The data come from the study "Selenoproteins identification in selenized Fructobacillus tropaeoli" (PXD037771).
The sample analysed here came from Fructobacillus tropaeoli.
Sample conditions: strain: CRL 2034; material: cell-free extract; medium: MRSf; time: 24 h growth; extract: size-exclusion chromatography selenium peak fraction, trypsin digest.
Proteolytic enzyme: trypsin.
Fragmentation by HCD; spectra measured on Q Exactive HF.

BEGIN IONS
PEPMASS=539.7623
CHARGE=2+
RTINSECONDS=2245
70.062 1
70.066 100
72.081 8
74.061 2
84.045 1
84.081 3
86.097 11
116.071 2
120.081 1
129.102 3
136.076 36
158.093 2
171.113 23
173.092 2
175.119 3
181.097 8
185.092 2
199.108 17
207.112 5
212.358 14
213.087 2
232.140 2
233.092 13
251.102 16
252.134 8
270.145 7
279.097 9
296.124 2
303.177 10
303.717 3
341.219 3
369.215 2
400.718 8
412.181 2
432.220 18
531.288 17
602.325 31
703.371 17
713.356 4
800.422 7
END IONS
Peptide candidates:
1) YDPTAVEAGR 0.99
Molecular formula: C46H71N13O17 | Calculated mass: 1077.5091 Da | Precursor mass error: +0.9 ppm | Matched intensity: 85% | Backbone bonds with an ion: 8 of 9 | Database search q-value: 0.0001 | Organism: Fructobacillus tropaeoli | Precursor neutral mass: 1077.510 Da | Order taken from the database: Y1-D2
Ion assignments: 70.066 imm. P, 72.081 imm. V, 74.061 imm. T, 84.045 imm. E-H2O, 136.076 imm. Y, 158.093 y1-NH3, 171.113 internal AV, 173.092 internal TA, 175.119 y1, 181.097 internal PT-H2O, 185.092 internal DP-CO, 199.108 internal PT, 213.087 internal DP, 232.140 y2, 251.102 a2, 252.134 internal PTA-H2O, 270.145 internal PTA, 279.097 b2, 303.177 y3, 369.215 internal PTAV, 400.718 y8(2+), 432.220 y4, 531.288 y5, 602.325 y6, 703.371 y7, 800.422 y8